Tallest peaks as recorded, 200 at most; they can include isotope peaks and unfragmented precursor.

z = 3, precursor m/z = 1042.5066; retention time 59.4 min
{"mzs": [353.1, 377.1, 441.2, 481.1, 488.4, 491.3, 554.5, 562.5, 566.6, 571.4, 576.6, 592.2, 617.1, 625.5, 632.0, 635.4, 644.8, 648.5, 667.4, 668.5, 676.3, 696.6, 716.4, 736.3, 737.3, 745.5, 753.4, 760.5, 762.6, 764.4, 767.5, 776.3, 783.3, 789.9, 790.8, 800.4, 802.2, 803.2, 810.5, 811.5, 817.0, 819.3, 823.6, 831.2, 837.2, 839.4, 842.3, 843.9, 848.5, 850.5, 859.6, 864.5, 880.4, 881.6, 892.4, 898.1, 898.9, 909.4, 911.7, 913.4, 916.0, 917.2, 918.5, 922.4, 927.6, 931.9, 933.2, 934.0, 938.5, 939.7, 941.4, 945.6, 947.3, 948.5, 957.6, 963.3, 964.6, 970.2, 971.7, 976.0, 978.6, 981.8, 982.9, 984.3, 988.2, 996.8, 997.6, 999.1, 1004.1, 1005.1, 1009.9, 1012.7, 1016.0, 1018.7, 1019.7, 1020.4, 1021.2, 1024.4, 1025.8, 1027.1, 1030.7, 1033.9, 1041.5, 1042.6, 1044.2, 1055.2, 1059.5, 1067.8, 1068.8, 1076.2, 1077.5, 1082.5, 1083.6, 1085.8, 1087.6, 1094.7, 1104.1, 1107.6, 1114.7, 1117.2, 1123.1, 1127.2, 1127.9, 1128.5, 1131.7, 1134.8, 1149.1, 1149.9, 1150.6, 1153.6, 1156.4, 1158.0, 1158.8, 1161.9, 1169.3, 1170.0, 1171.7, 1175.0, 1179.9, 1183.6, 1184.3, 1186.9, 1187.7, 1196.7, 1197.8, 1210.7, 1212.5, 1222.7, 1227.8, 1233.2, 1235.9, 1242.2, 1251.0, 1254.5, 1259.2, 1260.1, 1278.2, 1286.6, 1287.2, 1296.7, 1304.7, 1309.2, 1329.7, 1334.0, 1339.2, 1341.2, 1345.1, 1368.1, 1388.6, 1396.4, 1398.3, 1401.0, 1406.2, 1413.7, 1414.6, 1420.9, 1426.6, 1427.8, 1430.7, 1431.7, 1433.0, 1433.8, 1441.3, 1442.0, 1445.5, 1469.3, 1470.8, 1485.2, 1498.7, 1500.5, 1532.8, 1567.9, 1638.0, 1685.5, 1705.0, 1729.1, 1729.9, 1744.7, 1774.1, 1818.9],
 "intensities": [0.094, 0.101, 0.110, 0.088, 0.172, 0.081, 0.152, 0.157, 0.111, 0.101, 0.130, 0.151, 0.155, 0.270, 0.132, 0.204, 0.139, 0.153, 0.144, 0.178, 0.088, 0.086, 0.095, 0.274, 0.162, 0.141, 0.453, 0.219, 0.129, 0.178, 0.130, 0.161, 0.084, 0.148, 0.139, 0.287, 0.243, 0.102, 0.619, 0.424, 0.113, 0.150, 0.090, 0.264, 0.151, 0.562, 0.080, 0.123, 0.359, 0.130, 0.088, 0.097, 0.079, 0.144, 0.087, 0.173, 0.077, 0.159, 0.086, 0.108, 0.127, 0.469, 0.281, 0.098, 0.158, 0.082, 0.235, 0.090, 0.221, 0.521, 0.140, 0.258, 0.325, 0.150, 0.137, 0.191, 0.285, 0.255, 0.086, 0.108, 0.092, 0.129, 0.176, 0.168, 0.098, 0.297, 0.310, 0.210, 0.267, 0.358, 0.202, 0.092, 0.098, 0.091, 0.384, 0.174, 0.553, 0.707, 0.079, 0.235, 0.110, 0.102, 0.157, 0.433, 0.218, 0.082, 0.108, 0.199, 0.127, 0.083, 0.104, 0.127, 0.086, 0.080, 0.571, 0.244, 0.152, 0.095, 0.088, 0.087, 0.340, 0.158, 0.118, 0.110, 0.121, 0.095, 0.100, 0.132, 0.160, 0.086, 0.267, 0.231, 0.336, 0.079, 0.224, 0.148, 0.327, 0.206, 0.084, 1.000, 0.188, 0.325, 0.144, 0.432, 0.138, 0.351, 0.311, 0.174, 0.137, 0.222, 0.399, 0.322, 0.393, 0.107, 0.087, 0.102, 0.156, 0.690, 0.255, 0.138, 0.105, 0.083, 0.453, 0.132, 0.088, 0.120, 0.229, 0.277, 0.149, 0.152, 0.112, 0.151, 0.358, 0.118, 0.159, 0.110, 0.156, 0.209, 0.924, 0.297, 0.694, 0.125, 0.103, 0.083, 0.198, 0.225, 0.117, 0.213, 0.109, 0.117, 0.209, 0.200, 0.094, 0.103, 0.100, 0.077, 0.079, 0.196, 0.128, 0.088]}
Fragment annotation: 554.5: y6; 625.5: y7 +A; 696.6: y8 +A; 753.4: y9 +G; 810.5: y10 +G; 881.6: y11 +A; 938.5: y12 +G; 1196.7: y14 +EE; 648.5: y15²⁺ +V; 767.5: b6; 1082.5: b9 +TVN[Deamidated]; 916.0: b16²⁺; 1094.7: b19²⁺ +VEE; 1123.1: b20²⁺ +G; 1158.8: b21²⁺ +A; 1186.9: b22²⁺ +G; 1251.0: b24²⁺ +GA; 1286.6: b25²⁺ +A; 1406.2: b28²⁺ +PAA; 1442.0: b29²⁺ +A; 1021.2: b18-H2O²⁺; 1242.2: b24-H2O²⁺; 1083.6: b9 M+1; 1197.8: y14 M+1
Assignment: M[Oxidation]KNYTITVN[Deamidated]GNVYDVTVEEGAGGAAPAAAPK - 65% / M[Oxidation]KNYTITVNGN[Deamidated]VYDVTVEEGAGGAAPAAAPK - 15%
Localization is not certain.
Source protein: Biotin-requiring enzyme (SAMN02745229_02301, A0A1M5ZIS0)
Residues: 1-31
Protein's organism: Butyrivibrio fibrisolvens
Precursor neutral mass: 3124.498 Da

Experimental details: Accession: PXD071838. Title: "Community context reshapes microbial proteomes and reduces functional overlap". Proteolysis: trypsin. Frag. method: CID. Expect fragment mass errors of up to 0.5 m/z.